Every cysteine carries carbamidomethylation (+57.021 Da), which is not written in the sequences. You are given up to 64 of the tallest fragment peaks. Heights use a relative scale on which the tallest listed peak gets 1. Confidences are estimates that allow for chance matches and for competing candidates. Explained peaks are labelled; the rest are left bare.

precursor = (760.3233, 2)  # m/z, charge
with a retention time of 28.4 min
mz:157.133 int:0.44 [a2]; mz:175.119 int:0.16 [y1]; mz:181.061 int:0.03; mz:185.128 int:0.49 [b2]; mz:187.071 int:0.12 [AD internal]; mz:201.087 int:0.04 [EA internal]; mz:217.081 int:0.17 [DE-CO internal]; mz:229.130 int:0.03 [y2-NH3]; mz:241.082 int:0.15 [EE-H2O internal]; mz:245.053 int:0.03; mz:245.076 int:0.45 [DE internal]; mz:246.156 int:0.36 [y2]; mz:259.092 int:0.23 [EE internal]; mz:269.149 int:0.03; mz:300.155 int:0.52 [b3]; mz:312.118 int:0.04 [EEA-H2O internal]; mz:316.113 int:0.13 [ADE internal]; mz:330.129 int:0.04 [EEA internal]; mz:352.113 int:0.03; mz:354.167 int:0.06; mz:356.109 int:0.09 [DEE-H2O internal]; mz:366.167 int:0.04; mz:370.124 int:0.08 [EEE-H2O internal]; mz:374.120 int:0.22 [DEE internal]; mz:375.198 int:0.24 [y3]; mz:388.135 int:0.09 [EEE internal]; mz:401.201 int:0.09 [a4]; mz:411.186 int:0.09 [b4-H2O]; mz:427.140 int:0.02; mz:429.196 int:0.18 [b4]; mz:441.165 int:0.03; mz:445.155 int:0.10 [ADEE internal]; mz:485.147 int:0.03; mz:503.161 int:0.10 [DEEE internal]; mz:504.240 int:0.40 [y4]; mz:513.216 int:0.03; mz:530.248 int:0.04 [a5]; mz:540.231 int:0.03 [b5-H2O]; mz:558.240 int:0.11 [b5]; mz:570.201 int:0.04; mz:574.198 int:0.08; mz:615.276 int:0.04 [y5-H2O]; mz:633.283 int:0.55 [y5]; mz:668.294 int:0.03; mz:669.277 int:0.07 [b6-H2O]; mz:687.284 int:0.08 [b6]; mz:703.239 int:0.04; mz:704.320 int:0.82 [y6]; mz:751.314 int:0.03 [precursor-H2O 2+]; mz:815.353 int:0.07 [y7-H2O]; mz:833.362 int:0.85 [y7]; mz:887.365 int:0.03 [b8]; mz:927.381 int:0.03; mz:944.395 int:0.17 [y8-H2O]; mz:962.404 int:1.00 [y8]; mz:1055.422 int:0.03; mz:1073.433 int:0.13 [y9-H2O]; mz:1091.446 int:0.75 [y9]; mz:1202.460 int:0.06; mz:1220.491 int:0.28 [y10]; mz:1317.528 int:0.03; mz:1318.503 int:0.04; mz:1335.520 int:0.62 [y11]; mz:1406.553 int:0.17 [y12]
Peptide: LADEEEEAEEEAR
Reliability: very high, 99%
Mods: none
Theoretical neutral mass: 1518.6322 Da
Error: -0.1 ppm
Matched intensity: 94%
Species: Homo sapiens

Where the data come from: The biological material was derived from Homo sapiens. MS/MS fragmentation: HCD.